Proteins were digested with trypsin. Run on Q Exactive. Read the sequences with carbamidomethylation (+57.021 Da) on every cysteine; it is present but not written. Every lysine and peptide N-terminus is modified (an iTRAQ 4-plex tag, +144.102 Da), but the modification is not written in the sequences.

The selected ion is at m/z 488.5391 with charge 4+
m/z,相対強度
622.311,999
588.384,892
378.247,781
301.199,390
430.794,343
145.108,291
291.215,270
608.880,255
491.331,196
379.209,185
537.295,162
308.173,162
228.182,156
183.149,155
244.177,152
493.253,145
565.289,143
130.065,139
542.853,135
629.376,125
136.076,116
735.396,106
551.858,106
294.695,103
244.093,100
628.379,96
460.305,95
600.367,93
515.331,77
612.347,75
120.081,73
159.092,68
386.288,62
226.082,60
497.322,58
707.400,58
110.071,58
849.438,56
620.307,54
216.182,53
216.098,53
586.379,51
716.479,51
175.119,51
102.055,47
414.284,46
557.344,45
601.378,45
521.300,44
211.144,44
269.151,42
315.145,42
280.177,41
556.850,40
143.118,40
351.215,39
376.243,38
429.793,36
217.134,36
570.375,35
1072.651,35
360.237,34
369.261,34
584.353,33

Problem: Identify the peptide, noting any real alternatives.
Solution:
- YAWGLNELKPISK: 99%

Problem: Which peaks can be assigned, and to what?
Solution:
b4: 622.31
y4: 588.38
y2: 378.25
y5²⁺: 430.79
whole tag: 145.11
y1: 291.22
y8²⁺: 608.88
y3: 491.33
b2: 379.21
a3: 537.30
b1: 308.17
int PI-CO: 183.15
b3: 565.29
y7-H2O²⁺: 542.85
int NELK: 629.38
imm Y: 136.08
b5: 735.40
y7²⁺: 551.86
y4²⁺: 294.70
int NE: 244.09
y8-NH3²⁺: 600.37
int ELK: 515.33
imm W: 159.09
int LK: 386.29
int NE-H2O: 226.08
int ELK-H2O: 497.32
a5: 707.40
b6: 849.44
int NE-CO: 216.10
imm E: 102.06
int PI: 211.14
int AWG: 315.15
a1: 280.18
a2: 351.22
y4-H2O: 570.38
y2-H2O: 360.24

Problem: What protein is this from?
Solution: Mannosyl-oligosaccharide 1,2-alpha-mannosidase IA (Man1a1, P45700), residues 215 to 227 (shared; other genes: 1).